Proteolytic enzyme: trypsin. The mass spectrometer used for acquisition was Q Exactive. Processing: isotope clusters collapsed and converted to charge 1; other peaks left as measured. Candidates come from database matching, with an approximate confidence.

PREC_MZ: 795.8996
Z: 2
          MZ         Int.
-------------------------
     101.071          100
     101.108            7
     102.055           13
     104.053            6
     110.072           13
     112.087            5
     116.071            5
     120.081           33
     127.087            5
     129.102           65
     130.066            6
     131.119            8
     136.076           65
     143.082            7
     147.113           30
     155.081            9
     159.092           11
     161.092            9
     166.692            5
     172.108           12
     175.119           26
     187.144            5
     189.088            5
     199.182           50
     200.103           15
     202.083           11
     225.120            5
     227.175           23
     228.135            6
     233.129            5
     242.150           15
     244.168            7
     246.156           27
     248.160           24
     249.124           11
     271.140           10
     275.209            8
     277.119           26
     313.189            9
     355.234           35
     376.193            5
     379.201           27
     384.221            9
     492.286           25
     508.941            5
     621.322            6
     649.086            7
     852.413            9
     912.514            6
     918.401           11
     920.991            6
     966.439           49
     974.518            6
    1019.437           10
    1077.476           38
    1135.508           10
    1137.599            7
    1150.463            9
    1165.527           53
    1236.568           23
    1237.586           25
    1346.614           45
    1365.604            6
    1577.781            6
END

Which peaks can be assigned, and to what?
y1: 147.113
y2: 248.160
y3: 379.201
y4: 492.286
y5: 621.322
y8: 966.439
y10: 1165.527
y11: 1236.568
b2: 227.175
b3: 355.234
y1-H2O: 129.102
y9-NH3: 1077.476
y12-H2O: 1346.614
a2: 199.182
internal QAA: 271.140
internal LQAA: 384.221
immonium Q: 101.071
immonium K: 101.108
immonium E: 102.055
immonium M: 104.053

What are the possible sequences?
1) LLQAAQDTEEIMTK (confidence 0.90)

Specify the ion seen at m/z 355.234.
The annotation at m/z 355.234 is b3, which stands for the first 3 residues (LLQ), charge 1+.